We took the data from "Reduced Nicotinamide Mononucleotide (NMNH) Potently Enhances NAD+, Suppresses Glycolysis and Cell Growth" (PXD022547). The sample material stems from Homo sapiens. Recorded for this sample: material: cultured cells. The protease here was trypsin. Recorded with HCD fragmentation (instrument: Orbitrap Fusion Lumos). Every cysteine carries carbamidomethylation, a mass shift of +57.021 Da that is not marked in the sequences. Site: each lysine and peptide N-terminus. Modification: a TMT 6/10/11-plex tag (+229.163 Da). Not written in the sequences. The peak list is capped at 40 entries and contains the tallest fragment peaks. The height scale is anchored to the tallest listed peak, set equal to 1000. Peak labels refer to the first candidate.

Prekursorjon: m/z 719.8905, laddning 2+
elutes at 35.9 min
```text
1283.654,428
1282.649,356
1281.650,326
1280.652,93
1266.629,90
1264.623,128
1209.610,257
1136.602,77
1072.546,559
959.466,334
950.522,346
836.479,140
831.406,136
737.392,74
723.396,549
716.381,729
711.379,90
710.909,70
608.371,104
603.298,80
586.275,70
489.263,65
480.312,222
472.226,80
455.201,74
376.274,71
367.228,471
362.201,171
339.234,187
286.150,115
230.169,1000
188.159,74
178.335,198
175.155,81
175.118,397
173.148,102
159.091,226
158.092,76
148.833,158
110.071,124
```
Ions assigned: y(1) +R at 175.118, y(4) +NWQ at 603.298, y(5) +L at 716.381, y(6) +D at 831.406, y(7) +Q at 959.466, y(8) +I at 1072.546, b(1) +H at 367.228, b(2) +I at 480.312, b(3) +Q at 608.371, b(4) +D at 723.396, b(4)(2+) at 362.201, b(5) +L at 836.479, b(6) +N at 950.522, b(7) +W at 1136.602, y(1)-17 at 158.092, y(2)-17 at 286.150, y(3)-17 at 472.226, y(4)-17 at 586.275, a(1) at 339.234, precursor-17(2+) at 711.379, immonium H at 110.071, immonium W at 159.091, cleaved tag at 230.169
Proposed peptide: HIQDLNWQR
Conf.: 0.99
PTMs: only the fixed ones
Formula: C61[13C]4H100N19[15N]O17
Calculated monoisotopic mass: 1437.7680 Da
Intensity explained: 70%
Bonds covered: 8 of 8
Residues whose order the peaks leave open: none